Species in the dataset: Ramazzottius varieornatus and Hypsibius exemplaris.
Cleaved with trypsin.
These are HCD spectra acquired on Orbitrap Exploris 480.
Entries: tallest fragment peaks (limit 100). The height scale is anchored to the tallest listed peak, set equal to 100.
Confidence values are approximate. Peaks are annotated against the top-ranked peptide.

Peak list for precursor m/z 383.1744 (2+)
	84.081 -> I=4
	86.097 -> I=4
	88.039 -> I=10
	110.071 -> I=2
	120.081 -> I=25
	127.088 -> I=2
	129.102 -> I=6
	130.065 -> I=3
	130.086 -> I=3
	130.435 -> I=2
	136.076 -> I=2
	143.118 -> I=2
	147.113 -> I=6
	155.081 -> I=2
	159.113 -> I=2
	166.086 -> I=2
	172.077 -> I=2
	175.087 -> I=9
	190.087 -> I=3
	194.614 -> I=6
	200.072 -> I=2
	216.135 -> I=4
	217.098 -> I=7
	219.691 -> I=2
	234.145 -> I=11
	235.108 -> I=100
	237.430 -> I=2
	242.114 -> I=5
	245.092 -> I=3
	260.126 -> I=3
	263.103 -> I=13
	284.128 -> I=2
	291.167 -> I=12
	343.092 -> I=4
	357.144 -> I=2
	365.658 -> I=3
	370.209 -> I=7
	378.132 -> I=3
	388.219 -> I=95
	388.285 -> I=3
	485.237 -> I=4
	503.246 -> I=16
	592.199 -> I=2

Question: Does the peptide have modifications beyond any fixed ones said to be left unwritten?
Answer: No reportable modification.

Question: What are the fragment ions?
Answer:
mz,ion
147.113,y1 +K
234.145,y2 +S
291.167,y3 +G
388.219,y4 +P
194.614,y4^2
503.246,y5 +D
263.103,b2 +DF
378.132,b3 +D
129.102,y1-18
130.086,y1-17
216.135,y2-18
370.209,y4-18
485.237,y5-18
245.092,b2-18
88.039,a1
235.108,a2
127.088,internal-PG-28
155.081,internal-PG
242.114,internal-PGS
357.144,internal-DPGS
84.081,imm(K-17)
120.081,imm(F)

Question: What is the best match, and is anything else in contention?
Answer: DFDPGSK
P(correct): 98%